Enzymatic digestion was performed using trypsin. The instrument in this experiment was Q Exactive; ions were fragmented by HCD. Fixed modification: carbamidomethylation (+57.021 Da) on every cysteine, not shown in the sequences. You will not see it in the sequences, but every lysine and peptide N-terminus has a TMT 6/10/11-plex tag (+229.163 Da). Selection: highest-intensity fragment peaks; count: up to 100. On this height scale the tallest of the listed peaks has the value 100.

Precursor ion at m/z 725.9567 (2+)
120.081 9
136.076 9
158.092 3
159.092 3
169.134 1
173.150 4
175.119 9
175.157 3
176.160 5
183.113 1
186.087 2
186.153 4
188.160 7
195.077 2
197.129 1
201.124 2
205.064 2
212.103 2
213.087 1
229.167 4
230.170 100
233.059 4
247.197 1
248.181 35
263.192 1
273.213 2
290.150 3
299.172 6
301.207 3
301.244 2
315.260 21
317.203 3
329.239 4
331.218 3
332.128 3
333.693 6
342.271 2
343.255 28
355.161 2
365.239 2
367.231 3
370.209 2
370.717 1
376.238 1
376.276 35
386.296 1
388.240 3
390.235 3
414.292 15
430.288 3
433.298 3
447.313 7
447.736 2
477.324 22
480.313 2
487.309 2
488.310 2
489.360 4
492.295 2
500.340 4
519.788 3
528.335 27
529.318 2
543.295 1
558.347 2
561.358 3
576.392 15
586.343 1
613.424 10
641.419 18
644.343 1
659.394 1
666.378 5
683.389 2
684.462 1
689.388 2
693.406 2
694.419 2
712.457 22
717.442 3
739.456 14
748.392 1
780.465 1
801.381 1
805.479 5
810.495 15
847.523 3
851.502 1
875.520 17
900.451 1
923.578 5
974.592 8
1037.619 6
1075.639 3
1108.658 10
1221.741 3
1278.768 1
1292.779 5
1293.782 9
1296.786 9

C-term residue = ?
Lysine (K)

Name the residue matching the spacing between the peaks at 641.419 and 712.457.
Difference 71.038, in line with alanine (A) (residue mass 71.037).

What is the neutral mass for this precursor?
1449.899 Da, which is the difference m/z − 1.00728 multiplied by 2.

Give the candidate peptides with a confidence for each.
IANLAYVTK
Probability: 0.99
Could also be: -

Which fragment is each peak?
376.276 y1; 477.324 y2; 576.392 y3; 739.456 y4; 810.495 y5; 923.578 y6; 1037.619 y7; 1108.658 y8; 343.255 b1; 414.292 b2; 528.335 b3; 641.419 b4; 712.457 b5; 875.520 b6; 974.592 b7; 1075.639 b8; 315.260 a1; 386.296 a2; 500.340 a3; 613.424 a4; 684.462 a5; 847.523 a6; 717.442 parent-NH3++; 158.092 internal-AN-CO; 183.113 internal-VT-H2O; 186.087 internal-AN; 201.124 internal-VT; 299.172 internal-ANL; 370.209 internal-ANLA; 136.076 imm(Y); 230.170 whole tag

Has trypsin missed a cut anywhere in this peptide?
None present.

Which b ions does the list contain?
b1, b2, b3, b4, b5, b6, b7 and b8.

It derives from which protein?
Helicase MOV-10 (MOV10, Q9HCE1), residues 63 to 71.

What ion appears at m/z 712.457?
m/z 712.457 represents b5, namely the first 5 residues (IANLA), charge 1+.